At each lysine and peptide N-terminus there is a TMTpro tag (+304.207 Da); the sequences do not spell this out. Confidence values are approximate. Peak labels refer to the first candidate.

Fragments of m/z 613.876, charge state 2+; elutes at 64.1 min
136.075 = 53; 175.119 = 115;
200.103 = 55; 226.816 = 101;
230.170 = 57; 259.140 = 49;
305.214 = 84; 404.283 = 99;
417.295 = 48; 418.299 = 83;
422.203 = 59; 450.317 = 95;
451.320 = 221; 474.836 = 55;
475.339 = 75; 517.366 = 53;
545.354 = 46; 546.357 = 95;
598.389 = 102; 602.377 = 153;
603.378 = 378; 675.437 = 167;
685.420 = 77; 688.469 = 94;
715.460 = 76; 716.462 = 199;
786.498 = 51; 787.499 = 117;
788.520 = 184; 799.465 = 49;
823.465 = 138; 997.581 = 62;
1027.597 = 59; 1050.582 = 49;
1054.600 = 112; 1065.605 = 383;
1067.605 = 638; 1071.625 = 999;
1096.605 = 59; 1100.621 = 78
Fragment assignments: y1 +R = 175.119 | y7 = 823.465 | b1 +V = 404.283 | b2 +L = 517.366 | b4 +TG = 675.437 | b5 +I = 788.520 | y2-NH3 = 259.140 | y3-NH3 = 422.203 | immonium Y = 136.075 | intact tag = 305.214
Interpretation: VLTGIYTR
Est. probability: 99%
Runners-up: none found
Modifications: only the fixed ones
Backbone bonds with an ion: 5 of 7
Measured neutral mass: 1225.737 Da
Likely interfering peptide: LQGIAQQNSFK (3+, m/z 614.70): y1 = 451.320 | b2 = 546.357 | y2 = 598.389 | b3 = 603.378 | y3 = 685.420 | b4 = 716.462 | b5 = 787.499 | y4 = 799.465

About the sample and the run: Proteolytic enzyme: trypsin. Acquisition was done on Orbitrap Fusion Lumos.